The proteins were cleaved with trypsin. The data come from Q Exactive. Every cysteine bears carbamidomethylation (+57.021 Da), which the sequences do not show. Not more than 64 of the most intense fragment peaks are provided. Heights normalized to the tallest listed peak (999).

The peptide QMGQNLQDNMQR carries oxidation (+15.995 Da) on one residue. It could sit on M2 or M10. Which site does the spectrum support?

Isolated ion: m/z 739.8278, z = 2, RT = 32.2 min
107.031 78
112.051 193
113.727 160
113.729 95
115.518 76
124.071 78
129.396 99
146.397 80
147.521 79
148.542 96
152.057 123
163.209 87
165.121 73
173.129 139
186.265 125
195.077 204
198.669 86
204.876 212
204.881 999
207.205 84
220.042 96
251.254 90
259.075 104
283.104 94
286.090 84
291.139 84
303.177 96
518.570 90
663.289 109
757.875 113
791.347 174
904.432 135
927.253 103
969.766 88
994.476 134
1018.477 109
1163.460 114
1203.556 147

Checked against y6 at 791.347, y7 at 904.432 and y10 at 1203.556: M2 fits, no fit for M10. The peptide is QM[Oxidation]GQNLQDNMQR; the site is M2.

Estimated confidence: confident
Marked peaks:
303.177,y2
663.289,y5
791.347,y6
904.432,y7
1018.477,y8
1203.556,y10
259.075,b2-NH3